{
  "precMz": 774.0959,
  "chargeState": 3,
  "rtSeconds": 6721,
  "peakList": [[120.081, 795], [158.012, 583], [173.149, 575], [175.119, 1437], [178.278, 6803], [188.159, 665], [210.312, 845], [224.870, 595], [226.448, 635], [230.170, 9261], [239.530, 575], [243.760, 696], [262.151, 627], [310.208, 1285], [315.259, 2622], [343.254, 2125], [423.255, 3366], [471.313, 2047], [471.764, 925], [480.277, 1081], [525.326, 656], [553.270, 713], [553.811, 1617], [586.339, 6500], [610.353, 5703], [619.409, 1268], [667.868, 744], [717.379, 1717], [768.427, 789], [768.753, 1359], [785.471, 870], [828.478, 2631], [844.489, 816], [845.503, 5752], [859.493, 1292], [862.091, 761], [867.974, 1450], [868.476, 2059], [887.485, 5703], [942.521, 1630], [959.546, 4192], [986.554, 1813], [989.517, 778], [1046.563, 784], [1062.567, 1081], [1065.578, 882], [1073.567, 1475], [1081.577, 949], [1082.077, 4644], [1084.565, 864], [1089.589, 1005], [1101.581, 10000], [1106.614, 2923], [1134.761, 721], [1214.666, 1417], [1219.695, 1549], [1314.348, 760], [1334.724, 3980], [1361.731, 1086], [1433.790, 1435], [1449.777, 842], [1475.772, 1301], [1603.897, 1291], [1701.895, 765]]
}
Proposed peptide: [TMT6plex]-LQDMGLVDLFNPEK[TMT6plex]SR
Certainty: 99%
Lower-ranked matches: none in contention
PTMs: a TMT 6/10/11-plex tag on the N-terminus and a TMT 6/10/11-plex tag on K14; Molecular formula: C97[13C]8H172N24[15N]2O30S; Precursor mass error: -0.2 ppm; Explained intensity: 76%; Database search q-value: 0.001; Precursor neutral mass: 2319.266 Da; Stretches of unproven order: G5-L6, P12-E13
Labelled peaks:
y1+ 175.12
y2+ 262.15
y3+ 619.41
y3++ 310.21
y5+ 845.50
y5++ 423.26
y6+ 959.55
y6++ 480.28
y7+ 1106.61
y7++ 553.81
y8+ 1219.70
y8++ 610.35
y9+ 1334.72
y9++ 667.87
y10+ 1433.79
y12+ 1603.90
y13++ 867.97
y15++ 989.52
b1+ 343.25
b2+ 471.31
b3+ 586.34
b4+ 717.38
b6+ 887.49
b7+ 986.55
b8+ 1101.58
b9+ 1214.67
b10+ 1361.73
b11+ 1475.77
y5-NH3+ 828.48
y6-NH3+ 942.52
y6-NH3++ 471.76
y7-NH3+ 1089.59
a1+ 315.26
a6+ 859.49
prec-NH3+++ 768.43
imm(F) 120.08
whole tag 230.17
y13++ 13C 868.48

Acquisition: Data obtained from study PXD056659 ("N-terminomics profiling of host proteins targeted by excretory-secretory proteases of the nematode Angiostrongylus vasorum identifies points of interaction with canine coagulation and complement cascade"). Species in the dataset: Canis lupus familiaris and Angiostrongylus vasorum. Conditions of this sample: material: serum; health: healthy; tmt channels: Angiostrongylus vasorum ESP-treated and PBS control, 5 dogs each; extract: post-polymer N-terminal peptides (TAILS). Proteins were proteolysed with trypsin. Fragment spectra were generated by HCD and measured on Orbitrap Fusion Lumos.